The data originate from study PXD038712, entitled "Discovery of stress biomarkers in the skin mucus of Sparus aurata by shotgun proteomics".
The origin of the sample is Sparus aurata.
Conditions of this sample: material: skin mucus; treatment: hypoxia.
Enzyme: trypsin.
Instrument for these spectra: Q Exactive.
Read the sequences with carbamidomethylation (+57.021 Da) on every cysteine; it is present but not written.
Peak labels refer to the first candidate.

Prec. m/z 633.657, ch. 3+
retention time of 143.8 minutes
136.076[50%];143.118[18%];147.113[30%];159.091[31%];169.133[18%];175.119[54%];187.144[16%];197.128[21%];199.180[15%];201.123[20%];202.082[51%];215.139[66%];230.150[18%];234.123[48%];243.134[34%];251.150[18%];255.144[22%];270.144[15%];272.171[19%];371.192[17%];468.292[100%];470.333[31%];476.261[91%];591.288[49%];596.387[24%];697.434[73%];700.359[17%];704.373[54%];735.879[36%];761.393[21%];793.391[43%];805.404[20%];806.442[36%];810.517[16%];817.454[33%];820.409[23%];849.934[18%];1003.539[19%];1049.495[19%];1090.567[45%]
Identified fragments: y1 (175.119), y2 (272.171), y4 (476.261), y5 (591.288), y6 (704.373), y7 (817.454), y8 (1003.539), y9 (1090.567), b2 (243.134), b3 (371.192), y2-NH3 (255.144), y14-NH3²⁺ (820.409), a2 (215.139), imm(W) (159.091)
Assignment: LEQLMGHSWLLDGFPR
Confidence in the match: 0.99
Other possibilities: none found
Theoretical neutral mass: 1897.9509 Da | Intensity explained: 41% | Bond coverage: 10 of 15 | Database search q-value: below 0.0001 | Protein match: GTP:AMP phosphotransferase AK3, mitochondrial (AK4, A0A671VDT3) | Observed mass: 1897.949 Da
Further peaks fit a co-eluting peptide: IGILHENFTTVRPEDPFEDFITKPPVR/5 at m/z 634.33, with y4 (468.292), y5 (596.387), y6 (697.434), y7 (810.517)